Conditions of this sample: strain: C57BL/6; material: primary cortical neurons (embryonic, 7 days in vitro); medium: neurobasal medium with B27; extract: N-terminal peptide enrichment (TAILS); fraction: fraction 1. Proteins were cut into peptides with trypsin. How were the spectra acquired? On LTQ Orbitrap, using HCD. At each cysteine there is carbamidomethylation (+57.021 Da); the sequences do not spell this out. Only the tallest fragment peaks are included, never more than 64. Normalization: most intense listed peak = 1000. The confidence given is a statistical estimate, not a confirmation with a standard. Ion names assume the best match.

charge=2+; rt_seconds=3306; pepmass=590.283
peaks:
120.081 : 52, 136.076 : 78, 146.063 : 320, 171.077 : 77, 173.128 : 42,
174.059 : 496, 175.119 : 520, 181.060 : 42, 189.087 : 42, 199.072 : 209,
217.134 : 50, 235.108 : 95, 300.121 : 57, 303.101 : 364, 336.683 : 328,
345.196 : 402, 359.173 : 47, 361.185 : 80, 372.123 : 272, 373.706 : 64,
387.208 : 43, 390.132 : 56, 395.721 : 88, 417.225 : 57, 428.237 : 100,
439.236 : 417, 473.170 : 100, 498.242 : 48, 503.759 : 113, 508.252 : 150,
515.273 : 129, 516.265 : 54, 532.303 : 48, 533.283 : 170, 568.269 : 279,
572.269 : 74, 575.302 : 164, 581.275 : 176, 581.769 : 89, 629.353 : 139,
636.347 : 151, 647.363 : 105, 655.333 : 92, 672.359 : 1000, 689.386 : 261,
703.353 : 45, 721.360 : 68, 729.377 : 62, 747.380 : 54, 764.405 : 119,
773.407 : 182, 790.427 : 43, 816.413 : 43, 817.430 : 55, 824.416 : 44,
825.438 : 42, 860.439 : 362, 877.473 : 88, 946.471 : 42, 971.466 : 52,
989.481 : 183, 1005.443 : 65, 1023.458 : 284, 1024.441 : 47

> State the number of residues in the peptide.
Residue count: 9.

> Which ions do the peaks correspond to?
[(175.119, "y1 +R"), (689.386, "y5"), (345.196, "y5²⁺"), (790.427, "y6 +T"), (395.721, "y6²⁺"), (877.473, "y7 +S"), (439.236, "y7²⁺"), (503.759, "y8²⁺ +E"), (174.059, "b1 +[Acetyl]-M"), (303.101, "b2 +E"), (390.132, "b3 +S"), (1005.443, "b8"), (428.237, "y3-NH3"), (575.302, "y4-NH3"), (672.359, "y5-NH3"), (336.683, "y5-NH3²⁺"), (773.407, "y6-NH3"), (387.208, "y6-NH3²⁺"), (860.439, "y7-NH3"), (989.481, "y8-NH3"), (372.123, "b3-H2O"), (473.170, "b4-H2O"), (146.063, "a1"), (581.275, "precursor-H2O²⁺"), (581.769, "precursor-NH3²⁺"), (171.077, "internal ST-H2O"), (189.087, "internal ST"), (359.173, "internal PFN"), (515.273, "internal PFNR"), (120.081, "imm(F)")]

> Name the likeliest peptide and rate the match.
- [Acetyl]-MESTPFNRR, probability 0.99

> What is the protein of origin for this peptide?
LIM domain and actin-binding protein 1 (Lima1, Q9ERG0), residues 1 to 9.

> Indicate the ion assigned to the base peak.
The ion observed at m/z 672.359 is y5-NH3. It represents the last 5 residues (PFNRR), charge 1+ after loss of ammonia.

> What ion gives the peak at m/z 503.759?
m/z: 503.759 | Ion: y8²⁺ | Description: the last 8 residues (ESTPFNRR), charge 2+

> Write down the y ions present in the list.
y1, y5, y6, y7 and y8.